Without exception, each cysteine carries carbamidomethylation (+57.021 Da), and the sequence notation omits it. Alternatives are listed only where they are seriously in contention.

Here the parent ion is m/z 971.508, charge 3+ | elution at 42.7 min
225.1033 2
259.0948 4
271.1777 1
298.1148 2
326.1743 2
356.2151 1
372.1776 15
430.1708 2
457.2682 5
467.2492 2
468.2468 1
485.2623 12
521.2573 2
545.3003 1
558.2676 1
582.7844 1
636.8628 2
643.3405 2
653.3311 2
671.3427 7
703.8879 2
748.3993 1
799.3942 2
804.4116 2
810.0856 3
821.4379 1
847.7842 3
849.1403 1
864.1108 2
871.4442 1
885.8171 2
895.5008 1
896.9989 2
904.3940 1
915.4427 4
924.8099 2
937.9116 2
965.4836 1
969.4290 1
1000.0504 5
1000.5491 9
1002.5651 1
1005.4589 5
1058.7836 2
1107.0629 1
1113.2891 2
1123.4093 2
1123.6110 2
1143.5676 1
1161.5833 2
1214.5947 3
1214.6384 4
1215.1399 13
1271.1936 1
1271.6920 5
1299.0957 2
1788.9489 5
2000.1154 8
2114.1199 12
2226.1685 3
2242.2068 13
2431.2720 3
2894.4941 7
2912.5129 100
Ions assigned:
- b_2, 259.0948
- int DPI, 326.1743
- b_3, 372.1776
- int WQD, 430.1708
- a_4, 457.2682
- b_4-H2O, 467.2492
- b_4, 485.2623
- b_5-H2O, 653.3311
- b_5, 671.3427
- y_13 2+, 703.8879
- b_6, 799.3942
- y_23 3+, 847.7842
- y_19 2+, 1000.0504
- y_19 2+ isotope, 1000.5491
- y_22 2+, 1214.6384
- y_23 2+, 1271.1936
- y_17, 1788.9489
- y_20, 2114.1199
- y_21, 2242.2068
- parent, 2912.5129
Suggested sequence: EELIWQDPIPAVDHPLADDKDIAALK
Certainty: 0.90
Modifications: none
Elemental formula: C132H206N32O42
Matched intensity: 66%
Bond coverage: 8 of 25
Protein: Catalase-peroxidase (katG, O31066)
Location: 421-446

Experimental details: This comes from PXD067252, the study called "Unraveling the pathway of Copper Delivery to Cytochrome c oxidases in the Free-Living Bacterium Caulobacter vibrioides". The material is from Caulobacter vibrioides NA1000. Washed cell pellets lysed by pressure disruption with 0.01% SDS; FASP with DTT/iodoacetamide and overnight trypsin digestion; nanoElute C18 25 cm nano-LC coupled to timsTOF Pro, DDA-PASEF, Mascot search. The sample: strain: NA1000; material: whole cells. The protease used was trypsin. Instrument | timsTOF Pro.